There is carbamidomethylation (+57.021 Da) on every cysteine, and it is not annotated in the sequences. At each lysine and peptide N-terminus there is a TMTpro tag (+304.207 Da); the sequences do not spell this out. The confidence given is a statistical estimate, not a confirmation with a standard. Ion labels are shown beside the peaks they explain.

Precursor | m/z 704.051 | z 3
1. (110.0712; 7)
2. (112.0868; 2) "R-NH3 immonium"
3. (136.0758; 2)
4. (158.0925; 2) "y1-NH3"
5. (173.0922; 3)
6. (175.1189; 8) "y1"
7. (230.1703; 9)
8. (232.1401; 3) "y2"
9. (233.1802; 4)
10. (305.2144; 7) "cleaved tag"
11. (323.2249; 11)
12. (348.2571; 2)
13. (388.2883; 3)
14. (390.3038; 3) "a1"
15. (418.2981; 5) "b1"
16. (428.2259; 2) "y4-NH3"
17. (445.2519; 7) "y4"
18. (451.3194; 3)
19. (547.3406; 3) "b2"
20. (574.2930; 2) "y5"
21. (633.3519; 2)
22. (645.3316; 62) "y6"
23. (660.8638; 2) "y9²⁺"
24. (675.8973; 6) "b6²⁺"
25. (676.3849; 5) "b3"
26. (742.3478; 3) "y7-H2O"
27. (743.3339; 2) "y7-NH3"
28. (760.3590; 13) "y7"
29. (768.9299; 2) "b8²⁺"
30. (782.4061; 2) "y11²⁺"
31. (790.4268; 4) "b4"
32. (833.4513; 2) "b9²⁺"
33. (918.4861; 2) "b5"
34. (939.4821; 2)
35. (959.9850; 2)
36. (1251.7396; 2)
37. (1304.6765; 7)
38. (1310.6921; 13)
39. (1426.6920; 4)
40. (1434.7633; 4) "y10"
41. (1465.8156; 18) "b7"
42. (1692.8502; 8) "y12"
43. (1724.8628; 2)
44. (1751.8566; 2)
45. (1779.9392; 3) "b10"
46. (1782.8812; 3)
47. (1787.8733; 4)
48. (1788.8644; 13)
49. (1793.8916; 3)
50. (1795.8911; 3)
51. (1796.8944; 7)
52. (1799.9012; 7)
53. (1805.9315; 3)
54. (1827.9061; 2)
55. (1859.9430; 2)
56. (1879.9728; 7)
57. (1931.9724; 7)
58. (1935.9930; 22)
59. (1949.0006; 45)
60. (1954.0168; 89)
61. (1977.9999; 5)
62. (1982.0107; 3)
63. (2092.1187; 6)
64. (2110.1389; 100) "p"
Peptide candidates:
  IEENQKDAENVGR	almost certain
Calculated monoisotopic mass: 2109.1311 Da
Explained intensity: 48%
Source protein: Calcium dependent secretion activator (Cadps, A0A8I6AI45)
Taxon: Rattus norvegicus
Measured neutral mass: 2109.131 Da

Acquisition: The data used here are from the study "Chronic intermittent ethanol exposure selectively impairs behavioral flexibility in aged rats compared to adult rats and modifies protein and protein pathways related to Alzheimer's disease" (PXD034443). Sample from Rattus norvegicus. The sample: material: hippocampus; time: young adult (8 weeks old at start); tmt mix: ethanol gavage and water gavage rats; fraction: 16. Proteolysis: trypsin. Tandem mass spectra were obtained on Q Exactive HF.